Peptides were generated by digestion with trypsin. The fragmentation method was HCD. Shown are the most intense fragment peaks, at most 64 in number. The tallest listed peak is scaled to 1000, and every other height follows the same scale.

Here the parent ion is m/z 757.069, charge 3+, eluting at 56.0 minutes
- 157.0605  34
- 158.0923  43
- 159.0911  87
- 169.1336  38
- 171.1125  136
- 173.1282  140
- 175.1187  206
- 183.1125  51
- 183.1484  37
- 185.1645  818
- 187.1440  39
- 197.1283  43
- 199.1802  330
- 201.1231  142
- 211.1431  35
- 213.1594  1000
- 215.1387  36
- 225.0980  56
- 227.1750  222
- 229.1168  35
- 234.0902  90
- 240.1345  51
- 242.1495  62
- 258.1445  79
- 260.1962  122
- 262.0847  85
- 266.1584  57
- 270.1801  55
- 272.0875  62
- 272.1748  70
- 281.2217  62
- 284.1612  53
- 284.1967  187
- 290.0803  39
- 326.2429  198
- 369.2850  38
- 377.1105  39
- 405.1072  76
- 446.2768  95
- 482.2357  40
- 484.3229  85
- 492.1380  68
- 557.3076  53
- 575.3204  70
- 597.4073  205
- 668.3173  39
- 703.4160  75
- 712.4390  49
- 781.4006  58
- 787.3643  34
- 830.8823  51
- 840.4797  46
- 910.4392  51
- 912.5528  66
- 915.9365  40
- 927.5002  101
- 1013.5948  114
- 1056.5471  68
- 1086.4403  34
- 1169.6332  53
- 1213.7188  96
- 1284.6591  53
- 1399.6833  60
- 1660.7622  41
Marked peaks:
y2 +IK: 260.1962
y3 +W: 446.2768
y4 +E: 575.3204
y5 +K: 703.4160
y6 +H: 840.4797
y7 +S: 927.5002
y8 +E: 1056.5471
y9 +L: 1169.6332
y10 +D: 1284.6591
y11 +D: 1399.6833
y12 2+ +C[+71.0371]: 787.3643
y13 +S: 1660.7622
y13 2+: 830.8823
y15 2+ +GL: 915.9365
b2 +VL: 213.1594
b3 +L: 326.2429
y4-H2O: 557.3076
a2: 185.1645
internal-LG: 171.1125
internal-LS-CO: 173.1282
internal-LS-H2O: 183.1125
internal-LL-CO: 199.1802
internal-LS: 201.1231
internal-SH: 225.0980
internal-LL: 227.1750
internal-DL: 229.1168
internal-SC[+71.0371]-CO: 234.0902
internal-KE-H2O: 240.1345
internal-KE: 258.1445
internal-SC[+71.0371]: 262.0847
internal-HK: 266.1584
internal-LLG: 284.1967
internal-C[+71.0371]D: 290.0803
internal-SC[+71.0371]D: 377.1105
internal-C[+71.0371]DD: 405.1072
internal-ESHK: 482.2357
internal-SC[+71.0371]DD: 492.1380
imm(W): 159.0911
Peptide candidates:
  VLLLGLSC[+71.0371]DDLESHKEWIK 0.90
Mods: propionamide on C8
Calculated monoisotopic mass: 2268.1824 Da
Share of listed intensity explained: 74%
Residues the ladder does not order: V1-L2, G5-L6, I18-K19